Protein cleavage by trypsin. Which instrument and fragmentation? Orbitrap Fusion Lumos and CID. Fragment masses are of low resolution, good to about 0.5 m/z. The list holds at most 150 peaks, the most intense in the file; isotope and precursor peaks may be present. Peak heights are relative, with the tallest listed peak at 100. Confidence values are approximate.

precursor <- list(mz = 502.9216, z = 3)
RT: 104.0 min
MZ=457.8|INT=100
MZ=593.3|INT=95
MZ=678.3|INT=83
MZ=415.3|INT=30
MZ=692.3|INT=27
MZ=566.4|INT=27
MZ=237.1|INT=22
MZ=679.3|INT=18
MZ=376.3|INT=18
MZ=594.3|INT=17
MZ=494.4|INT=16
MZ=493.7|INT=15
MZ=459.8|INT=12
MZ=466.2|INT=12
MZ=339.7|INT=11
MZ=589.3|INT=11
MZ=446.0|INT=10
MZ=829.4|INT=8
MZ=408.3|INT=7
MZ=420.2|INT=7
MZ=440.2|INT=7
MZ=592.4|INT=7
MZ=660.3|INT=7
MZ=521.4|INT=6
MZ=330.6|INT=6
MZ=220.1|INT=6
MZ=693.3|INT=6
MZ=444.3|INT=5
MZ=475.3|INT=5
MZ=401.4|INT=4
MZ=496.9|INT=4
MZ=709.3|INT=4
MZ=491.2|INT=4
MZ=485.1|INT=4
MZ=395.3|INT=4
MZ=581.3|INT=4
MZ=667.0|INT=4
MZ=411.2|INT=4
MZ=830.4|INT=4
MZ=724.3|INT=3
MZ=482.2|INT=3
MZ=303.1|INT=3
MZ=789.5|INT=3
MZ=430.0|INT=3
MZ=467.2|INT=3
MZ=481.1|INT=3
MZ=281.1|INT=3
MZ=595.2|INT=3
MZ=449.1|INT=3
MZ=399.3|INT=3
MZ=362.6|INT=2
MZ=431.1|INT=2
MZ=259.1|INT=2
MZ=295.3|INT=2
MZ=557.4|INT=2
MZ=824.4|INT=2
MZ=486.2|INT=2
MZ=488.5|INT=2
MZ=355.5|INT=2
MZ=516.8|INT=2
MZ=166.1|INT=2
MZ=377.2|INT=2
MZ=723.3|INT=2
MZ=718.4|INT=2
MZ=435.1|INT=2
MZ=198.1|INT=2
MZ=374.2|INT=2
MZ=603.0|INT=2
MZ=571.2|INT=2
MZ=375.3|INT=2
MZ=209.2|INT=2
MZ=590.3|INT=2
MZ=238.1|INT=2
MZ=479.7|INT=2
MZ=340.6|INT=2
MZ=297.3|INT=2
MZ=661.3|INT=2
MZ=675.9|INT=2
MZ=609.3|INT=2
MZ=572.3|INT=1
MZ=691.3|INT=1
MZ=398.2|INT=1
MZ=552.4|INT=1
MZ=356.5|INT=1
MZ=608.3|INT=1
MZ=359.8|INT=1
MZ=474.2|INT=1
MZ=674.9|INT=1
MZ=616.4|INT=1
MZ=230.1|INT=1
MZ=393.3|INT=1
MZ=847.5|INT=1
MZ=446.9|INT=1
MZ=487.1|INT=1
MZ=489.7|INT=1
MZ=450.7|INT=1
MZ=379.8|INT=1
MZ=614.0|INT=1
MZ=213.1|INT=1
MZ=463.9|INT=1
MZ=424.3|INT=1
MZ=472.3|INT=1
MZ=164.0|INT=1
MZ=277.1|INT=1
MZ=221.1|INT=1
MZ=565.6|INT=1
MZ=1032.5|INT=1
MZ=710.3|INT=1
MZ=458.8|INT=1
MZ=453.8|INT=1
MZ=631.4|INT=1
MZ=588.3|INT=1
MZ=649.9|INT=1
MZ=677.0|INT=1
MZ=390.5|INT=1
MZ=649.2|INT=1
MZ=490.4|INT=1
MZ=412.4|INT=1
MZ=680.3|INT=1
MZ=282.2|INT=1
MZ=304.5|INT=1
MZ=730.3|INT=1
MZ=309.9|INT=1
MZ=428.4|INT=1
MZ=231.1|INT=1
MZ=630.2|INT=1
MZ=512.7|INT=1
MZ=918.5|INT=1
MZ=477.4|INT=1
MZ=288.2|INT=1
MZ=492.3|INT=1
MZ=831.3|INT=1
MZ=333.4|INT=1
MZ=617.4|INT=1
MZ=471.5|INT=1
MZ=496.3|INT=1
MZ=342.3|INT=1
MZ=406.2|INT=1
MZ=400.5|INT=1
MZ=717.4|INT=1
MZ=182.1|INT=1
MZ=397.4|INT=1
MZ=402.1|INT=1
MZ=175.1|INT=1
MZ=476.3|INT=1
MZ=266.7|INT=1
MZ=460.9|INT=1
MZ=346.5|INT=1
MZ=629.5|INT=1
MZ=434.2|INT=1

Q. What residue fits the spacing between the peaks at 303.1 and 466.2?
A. The observed gap, 163.1, agrees with the residue mass of tyrosine (Y), 163.1.

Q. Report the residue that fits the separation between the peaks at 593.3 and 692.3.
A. The spacing comes out at 99.0. That corresponds to valine (V), residue mass 99.1.

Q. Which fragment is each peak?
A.
- 303.1: y3
- 466.2: y4
- 581.3: y5
- 678.3: y6
- 339.7: y6++
- 408.3: y7++
- 457.8: y8++
- 593.3: b3
- 692.3: b4
- 829.4: b5
- 415.3: b5++
- 521.4: b7++
- 667.0: b10++
- 660.3: y6-H2O
- 467.2: y4 isotope
- 594.3: b3 isotope
- 661.3: y6-H2O isotope
- 679.3: y6 isotope
- 693.3: b4 isotope
- 830.4: b5 isotope

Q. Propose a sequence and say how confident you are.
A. (+229.16)-FTDVHPDYGAR
Probability: 0.99

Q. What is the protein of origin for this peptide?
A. Catalase (Cat, P04762), residues 482 to 492.

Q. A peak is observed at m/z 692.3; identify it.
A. Peak m/z 692.3 -> b4: the first 4 residues (FTDV), charge 1+.